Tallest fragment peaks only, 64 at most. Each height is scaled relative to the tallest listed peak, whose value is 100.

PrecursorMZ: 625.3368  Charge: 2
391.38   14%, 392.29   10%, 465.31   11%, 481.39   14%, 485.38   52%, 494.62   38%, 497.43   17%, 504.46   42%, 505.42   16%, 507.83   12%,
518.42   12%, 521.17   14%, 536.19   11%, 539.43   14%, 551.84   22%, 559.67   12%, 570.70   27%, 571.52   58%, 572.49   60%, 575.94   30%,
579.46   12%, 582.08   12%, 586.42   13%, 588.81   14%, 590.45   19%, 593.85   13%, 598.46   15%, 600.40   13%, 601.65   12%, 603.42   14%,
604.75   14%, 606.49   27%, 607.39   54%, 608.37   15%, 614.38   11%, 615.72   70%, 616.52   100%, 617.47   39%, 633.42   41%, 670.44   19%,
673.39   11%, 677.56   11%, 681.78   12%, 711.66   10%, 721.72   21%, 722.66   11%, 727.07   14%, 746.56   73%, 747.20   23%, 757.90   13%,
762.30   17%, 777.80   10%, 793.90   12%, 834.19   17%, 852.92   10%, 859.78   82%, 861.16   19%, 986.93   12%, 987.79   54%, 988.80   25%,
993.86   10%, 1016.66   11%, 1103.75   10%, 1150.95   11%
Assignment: VYQLLEDELK [99%]
PTMs: none | Molecular formula: C57H92N12O19 | Monoisotopic mass: 1248.6602 Da | Mass error: -0.9 ppm | Bond coverage: 6 of 9 | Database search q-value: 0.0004 | Precursor neutral mass: 1248.659 Da | Order taken from the database: E6-L9
Ion assignments: 633.42 (y5+), 746.56 (y6+), 859.78 (y7+), 987.79 (y8+), 494.62 (y8++), 575.94 (y9++), 391.38 (b3+), 1103.75 (b9+), 504.46 (y4+ or b4+), 616.52 (precursor-H2O++), 988.80 (y8+ 13C)

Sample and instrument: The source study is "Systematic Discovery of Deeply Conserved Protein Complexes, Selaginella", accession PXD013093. This one is from Selaginella moellendorffii. Experimental condition: run type: fraction series; material: green tissue; extract: native protein extract, size exclusion chromatography; fraction: SEC fraction 33. Protease used: trypsin. Spectra from Orbitrap Fusion Lumos. Expect fragment mass errors of up to 0.5 m/z.